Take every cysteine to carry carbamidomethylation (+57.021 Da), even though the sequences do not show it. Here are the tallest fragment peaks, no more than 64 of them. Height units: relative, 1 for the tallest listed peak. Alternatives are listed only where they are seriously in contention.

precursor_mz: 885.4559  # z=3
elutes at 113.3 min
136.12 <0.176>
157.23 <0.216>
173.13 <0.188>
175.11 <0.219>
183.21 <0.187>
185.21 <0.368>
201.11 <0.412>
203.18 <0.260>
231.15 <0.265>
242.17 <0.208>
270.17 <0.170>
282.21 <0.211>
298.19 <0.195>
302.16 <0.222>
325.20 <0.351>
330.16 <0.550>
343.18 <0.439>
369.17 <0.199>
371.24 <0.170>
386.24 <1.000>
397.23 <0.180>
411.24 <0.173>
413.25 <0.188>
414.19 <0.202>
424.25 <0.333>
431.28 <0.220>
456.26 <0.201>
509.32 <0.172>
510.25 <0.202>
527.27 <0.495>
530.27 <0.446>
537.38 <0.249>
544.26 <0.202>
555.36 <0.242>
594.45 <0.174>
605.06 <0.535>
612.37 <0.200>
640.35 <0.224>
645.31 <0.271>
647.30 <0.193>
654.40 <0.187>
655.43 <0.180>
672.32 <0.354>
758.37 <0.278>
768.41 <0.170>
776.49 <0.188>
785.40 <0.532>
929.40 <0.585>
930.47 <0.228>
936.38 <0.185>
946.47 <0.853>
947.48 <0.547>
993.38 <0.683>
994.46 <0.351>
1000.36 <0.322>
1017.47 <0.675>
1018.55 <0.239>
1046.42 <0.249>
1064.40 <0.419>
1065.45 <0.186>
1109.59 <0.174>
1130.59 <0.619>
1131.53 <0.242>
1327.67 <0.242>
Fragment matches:
  175.11 y1
  386.24 y4
  647.30 y6
  936.38 y8
  993.38 y9
  1064.40 y10
  231.15 b2
  302.16 b3
  431.28 b4
  544.26 b5
  672.32 b6
  785.40 b7
  1109.59 b10
  369.17 y4-NH3
  758.37 y7-H2O
  1046.42 y10-H2O
  413.25 b4-H2O
  654.40 b6-H2O
  768.41 b7-NH3
  203.18 a2
  994.46 y9 iso1
  1065.45 y10 iso1
Call: MVAELQLPINVIGVLAGCENM[Oxidation]PGGR - about even or MVAELQLPLNVIGVLAGCENM[Oxidation]PGGR - about even
The sequence fits with Ile and with Leu.

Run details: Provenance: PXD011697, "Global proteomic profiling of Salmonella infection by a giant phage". Sample conditions: organism: Salmonella enterica serovar Typhimurium; material: cells; medium: M9CA medium with glucose. Digestion was done with trypsin. Data acquired on Orbitrap Fusion Lumos. Low-resolution MS/MS; allow 0.5 m/z on fragment masses.